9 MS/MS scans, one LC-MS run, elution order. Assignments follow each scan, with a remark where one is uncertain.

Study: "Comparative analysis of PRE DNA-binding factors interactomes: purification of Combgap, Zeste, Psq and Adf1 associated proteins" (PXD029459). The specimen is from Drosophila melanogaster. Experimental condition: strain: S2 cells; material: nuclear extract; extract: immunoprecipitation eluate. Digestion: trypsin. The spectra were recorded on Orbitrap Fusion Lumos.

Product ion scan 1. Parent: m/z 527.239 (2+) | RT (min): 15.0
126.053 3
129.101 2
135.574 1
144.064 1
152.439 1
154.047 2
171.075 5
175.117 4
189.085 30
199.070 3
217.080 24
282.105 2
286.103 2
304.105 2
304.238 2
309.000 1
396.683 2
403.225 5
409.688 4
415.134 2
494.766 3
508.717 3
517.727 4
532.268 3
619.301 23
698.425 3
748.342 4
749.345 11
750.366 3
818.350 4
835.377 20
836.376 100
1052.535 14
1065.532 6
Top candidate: SESESEVER via the M+2 peak
Reliability: 0.90
Theoretical neutral mass: 1050.4465 Da
Explained intensity: 78%
Explained peaks:
175.12 y1
403.23 y3
532.27 y4
619.30 y5
748.34 y6
835.38 y7
217.08 b2
818.35 y7-NH3
199.07 b2-H2O
286.10 b3-H2O
189.09 a2
749.35 y6 iso1
836.38 y7 iso1

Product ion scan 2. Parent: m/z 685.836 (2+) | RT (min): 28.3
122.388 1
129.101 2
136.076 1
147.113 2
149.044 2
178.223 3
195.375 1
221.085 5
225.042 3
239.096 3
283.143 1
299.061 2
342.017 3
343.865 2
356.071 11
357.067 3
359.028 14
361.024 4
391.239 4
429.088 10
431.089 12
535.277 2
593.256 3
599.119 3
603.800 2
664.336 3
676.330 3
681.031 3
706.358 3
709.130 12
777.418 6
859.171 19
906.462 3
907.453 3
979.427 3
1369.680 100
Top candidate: YGDKEIEGSPFK via the M+1 peak
Reliability: 0.90
Theoretical neutral mass: 1368.6561 Da
Explained intensity: 13%
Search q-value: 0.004
Explained peaks:
147.11 y1
391.24 y3
535.28 y5
664.34 y6
777.42 y7
906.46 y8
603.80 y11^2
593.26 b5
979.43 b9
129.10 y1-H2O
676.33 precursor-H2O^2
136.08 immonium Y

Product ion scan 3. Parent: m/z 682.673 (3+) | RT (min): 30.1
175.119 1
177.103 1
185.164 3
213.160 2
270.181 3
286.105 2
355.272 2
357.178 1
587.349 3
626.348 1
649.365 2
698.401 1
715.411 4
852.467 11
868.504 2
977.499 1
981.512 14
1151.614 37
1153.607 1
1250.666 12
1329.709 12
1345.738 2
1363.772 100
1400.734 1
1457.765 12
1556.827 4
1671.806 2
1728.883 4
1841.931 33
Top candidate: GFP(ox)GDVGAP(ox)GQYGLAGRP(ox)GPK
Reliability: 0.35
Explained peaks:
698.40 y7
868.50 y9
1329.71 y13
1400.73 y14
1457.77 y15
1556.83 y16
1728.88 y18
1841.93 y19
177.10 a2
286.11 int. P(ox)GD

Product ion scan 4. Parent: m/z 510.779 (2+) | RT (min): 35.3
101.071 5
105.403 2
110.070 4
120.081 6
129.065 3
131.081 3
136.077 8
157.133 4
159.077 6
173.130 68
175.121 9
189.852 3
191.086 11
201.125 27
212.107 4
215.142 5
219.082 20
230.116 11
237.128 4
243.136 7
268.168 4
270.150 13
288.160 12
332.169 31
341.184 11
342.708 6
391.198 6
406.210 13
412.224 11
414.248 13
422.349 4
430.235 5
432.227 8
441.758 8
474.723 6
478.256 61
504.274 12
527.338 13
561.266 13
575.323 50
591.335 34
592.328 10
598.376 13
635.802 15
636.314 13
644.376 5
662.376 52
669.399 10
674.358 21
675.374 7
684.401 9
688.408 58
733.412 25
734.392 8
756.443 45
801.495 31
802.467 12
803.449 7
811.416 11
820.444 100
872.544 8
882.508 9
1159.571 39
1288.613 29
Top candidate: M(ox)ALIAISER via the M+1 peak
Reliability: 0.90
Theoretical neutral mass: 1018.5481 Da
Explained intensity: 21%
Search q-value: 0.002
Explained peaks:
175.12 y1
391.20 y3
575.32 y5
288.16 y5^2
688.41 y6
801.50 y7
219.08 b2
332.17 b3
268.17 b3-CH4SO
191.09 a2

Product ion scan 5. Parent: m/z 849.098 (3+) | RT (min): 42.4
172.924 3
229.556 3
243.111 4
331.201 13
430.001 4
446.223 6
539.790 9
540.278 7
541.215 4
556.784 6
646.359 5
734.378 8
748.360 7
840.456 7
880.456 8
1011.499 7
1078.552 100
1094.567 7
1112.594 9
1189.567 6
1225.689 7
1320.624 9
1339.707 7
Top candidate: ASGPGLEKN(deam)GVTINQPTSFTVDPSK
Reliability: 0.75
Explained peaks:
331.20 y3
446.22 y4
880.46 y8
1078.55 y10
1320.62 y12
1011.50 b11
556.78 b12^2
1339.71 b14
734.38 b15^2
1189.57 y11-NH3
1094.57 b12-H2O
243.11 int. NQ

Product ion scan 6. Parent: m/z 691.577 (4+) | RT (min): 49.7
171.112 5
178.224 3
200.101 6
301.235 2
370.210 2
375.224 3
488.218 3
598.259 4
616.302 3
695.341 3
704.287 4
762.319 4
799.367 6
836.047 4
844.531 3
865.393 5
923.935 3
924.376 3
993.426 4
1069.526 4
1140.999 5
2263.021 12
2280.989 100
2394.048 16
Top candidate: VAAQIPTVHYEFPN(deam)GYHQDFGSER
Reliability: 0.85
Theoretical neutral mass: 2762.2725 Da
Explained intensity: 70%
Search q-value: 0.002
Explained peaks:
488.22 y8^2
598.26 y10^2
704.29 y12^2
2280.99 y19
1141.00 y19^2
2394.05 y20
171.11 b2
370.21 b4
200.10 int. AQ

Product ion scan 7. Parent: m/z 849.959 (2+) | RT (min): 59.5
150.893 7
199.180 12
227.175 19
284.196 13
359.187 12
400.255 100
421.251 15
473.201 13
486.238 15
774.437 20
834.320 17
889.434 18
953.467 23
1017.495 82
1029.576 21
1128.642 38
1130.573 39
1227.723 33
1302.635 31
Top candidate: ILGLGDLGAN(deam)GM(ox)GIPVGK
Reliability: 0.80
Explained peaks:
400.26 y4
889.43 y9
1017.50 y11
1130.57 y12
1302.64 y14
227.18 b2
284.20 b3
199.18 a2

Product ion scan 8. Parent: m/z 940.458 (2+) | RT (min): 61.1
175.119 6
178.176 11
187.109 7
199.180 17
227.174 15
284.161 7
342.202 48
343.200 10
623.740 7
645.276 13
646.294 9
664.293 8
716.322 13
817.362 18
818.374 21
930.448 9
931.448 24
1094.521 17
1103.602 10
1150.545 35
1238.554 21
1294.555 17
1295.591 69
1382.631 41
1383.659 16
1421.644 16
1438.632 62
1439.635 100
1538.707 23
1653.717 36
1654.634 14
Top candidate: ILDVGSGSGYLTAC(cam)FYR via the M+1 peak
Reliability: 0.99
Theoretical neutral mass: 1877.8982 Da
Explained intensity: 53%
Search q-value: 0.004
Explained peaks:
175.12 y1
645.28 y4
716.32 y5
817.36 y6
930.45 y7
1150.55 y9
1438.63 y13
227.17 b2
342.20 b3
818.37 y15-NH3^2
199.18 a2
931.45 precursor-NH3^2
1439.64 y13 iso1

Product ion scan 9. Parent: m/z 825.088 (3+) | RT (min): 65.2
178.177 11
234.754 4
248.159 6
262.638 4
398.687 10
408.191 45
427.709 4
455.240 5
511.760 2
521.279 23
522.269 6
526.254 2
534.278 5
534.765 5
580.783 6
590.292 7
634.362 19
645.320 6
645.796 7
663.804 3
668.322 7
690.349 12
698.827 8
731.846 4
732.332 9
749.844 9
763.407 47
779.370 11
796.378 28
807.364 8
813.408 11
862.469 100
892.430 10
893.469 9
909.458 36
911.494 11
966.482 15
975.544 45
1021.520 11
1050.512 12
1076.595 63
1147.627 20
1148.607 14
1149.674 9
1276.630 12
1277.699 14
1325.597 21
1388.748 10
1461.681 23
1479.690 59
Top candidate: QLHAAM(ox)AGIGTEEATLVEILC(cam)TK via the M+1 peak
Reliability: 0.99
Theoretical neutral mass: 2471.2400 Da
Explained intensity: 71%
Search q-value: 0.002
Explained peaks:
248.16 y2
408.19 y3
634.36 y5
763.41 y6
862.47 y7
975.54 y8
1076.60 y9
1147.63 y10
521.28 b5
668.32 b6
796.38 b8
398.69 b8^2
909.46 b9
455.24 b9^2
966.48 b10
534.28 b11^2
1325.60 b13
698.83 b14^2
892.43 b9-NH3
1050.51 b11-NH3
1479.69 b15-H2O